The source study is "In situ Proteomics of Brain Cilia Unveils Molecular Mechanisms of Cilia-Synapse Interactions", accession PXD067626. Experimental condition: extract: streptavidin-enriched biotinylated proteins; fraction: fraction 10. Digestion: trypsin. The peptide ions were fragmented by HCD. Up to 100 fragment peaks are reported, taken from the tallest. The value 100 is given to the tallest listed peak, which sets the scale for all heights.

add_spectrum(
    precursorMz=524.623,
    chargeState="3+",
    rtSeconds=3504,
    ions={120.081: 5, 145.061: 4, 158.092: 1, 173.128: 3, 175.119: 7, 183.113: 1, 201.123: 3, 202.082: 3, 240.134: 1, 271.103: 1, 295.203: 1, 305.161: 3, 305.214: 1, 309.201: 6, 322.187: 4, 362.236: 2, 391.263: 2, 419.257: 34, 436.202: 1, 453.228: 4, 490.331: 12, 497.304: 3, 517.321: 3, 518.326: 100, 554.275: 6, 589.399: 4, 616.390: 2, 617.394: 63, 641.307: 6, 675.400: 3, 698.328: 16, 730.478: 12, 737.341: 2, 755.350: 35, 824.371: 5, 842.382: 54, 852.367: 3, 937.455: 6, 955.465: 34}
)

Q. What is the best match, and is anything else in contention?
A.
#1 [TMTpro]-NVVLSGGSTMFR (near certain)

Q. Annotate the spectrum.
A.
| m/z | ion |
|---|---|
| 120.081 | imm F |
| 145.061 | SG internal |
| 158.092 | y1-NH3 |
| 173.128 | LS-CO internal |
| 175.119 | y1 |
| 183.113 | LS-H2O internal |
| 201.123 | LS internal |
| 202.082 | SGG internal |
| 305.161 | y2-NH3 |
| 305.214 | tag ion |
| 322.187 | y2 |
| 391.263 | a1 |
| 419.257 | b1 |
| 436.202 | y3-NH3 |
| 453.228 | y3 |
| 490.331 | a2 |
| 518.326 | b2 |
| 554.275 | y4 |
| 589.399 | a3 |
| 617.394 | b3 |
| 641.307 | y5 |
| 698.328 | y6 |
| 730.478 | b4 |
| 737.341 | y7-H2O |
| 755.350 | y7 |
| 824.371 | y8-H2O |
| 842.382 | y8 |
| 937.455 | y9-H2O |
| 955.465 | y9 |

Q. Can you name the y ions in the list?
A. y1, y2, y3, y4, y5, y6, y7, y8 and y9.